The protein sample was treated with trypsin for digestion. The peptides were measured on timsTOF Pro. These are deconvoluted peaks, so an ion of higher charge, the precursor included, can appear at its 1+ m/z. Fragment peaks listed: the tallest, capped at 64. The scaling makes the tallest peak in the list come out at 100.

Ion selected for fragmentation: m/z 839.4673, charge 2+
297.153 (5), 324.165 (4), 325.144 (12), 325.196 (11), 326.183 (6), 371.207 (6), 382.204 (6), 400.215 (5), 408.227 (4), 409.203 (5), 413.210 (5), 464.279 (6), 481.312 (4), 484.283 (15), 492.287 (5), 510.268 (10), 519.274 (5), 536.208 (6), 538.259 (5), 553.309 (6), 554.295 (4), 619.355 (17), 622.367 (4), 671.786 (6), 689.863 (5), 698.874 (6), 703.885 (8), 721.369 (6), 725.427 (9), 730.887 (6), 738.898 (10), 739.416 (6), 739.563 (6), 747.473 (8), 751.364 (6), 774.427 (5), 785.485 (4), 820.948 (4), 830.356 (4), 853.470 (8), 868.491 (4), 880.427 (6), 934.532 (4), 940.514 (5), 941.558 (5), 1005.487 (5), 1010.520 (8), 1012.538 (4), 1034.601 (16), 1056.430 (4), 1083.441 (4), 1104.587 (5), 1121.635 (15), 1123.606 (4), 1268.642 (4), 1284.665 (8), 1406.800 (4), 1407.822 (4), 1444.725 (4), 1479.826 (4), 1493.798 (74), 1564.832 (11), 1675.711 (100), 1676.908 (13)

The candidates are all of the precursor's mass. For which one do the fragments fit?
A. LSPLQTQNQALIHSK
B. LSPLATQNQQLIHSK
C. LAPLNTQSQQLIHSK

(C)
Compare the matched b and y ions: 5 for A, 5 for B and 7 for C.

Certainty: firm, 99%
Peak identities:
y3: 371.207
y4: 484.283
y6: 725.427
y7: 853.470
y8: 940.514
y12^2+: 698.874
y13: 1493.798
y14: 1564.832
y12-H2O^2+: 689.863
y13-NH3^2+: 738.898
internal QLIH: 492.287